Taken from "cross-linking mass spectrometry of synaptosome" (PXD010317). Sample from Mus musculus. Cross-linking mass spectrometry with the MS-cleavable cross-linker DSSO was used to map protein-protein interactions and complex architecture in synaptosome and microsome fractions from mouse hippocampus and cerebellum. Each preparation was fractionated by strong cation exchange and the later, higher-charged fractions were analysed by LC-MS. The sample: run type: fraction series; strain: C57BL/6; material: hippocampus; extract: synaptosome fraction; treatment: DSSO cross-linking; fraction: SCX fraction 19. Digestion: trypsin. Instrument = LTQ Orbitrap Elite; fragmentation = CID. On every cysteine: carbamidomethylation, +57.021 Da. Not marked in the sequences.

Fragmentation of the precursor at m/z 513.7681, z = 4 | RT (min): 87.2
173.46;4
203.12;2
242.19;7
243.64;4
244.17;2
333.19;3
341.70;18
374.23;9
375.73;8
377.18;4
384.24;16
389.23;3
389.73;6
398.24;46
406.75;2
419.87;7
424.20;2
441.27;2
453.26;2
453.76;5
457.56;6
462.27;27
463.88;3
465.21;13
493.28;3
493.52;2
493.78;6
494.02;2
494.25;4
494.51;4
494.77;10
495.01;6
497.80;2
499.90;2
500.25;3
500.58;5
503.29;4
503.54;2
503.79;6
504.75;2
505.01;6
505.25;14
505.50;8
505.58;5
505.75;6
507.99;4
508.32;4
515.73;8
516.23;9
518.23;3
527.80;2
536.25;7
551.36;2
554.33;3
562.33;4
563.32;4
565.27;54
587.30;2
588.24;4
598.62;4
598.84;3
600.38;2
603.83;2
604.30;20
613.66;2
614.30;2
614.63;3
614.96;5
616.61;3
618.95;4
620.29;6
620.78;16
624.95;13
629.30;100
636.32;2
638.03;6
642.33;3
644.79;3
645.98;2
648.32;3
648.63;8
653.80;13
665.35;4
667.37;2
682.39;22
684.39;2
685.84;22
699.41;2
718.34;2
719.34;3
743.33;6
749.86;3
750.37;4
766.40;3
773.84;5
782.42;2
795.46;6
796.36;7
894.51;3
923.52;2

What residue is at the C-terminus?
Lysine, written K.

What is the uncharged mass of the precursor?
Take the m/z, subtract 1.00728, multiply what remains by 4, and you get 2051.043 Da.

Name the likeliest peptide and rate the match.
KLPTNQLQVTWEDHASGK
Posterior probability: 0.99

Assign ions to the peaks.
y11(2+) 629.30
y10(2+) 565.27
b7(2+) 398.24
b8(2+) 462.27
b6 682.39
y12(2+) 685.84
y16(3+) 604.30
b6(2+) 341.70
y11-17(2+) 620.78
y8(2+) 465.21
y9(2+) isotope 516.23
y9(2+) 515.73
y11(3+) 419.87
b2 242.19
b7-17(2+) 389.73
y7 743.33
y11-18(2+) 620.29
y12(3+) 457.56
b8-17(2+) 453.76
b9-17(2+) 503.29
y10(3+) 377.18
b10(2+) 562.33
b5 554.33
b7-18(2+) 389.23
y13(2+) 749.86
y13(3+) 500.25
b6-17(2+) 333.19
b8-18(2+) 453.26
b8 923.52

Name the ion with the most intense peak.
The annotation at m/z 629.30 is y11(2+), which stands for the last 11 residues (QVTWEDHASGK), charge 2+.

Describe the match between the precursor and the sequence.
The calculated m/z comes out at 513.7682, for an error of -0.2 ppm.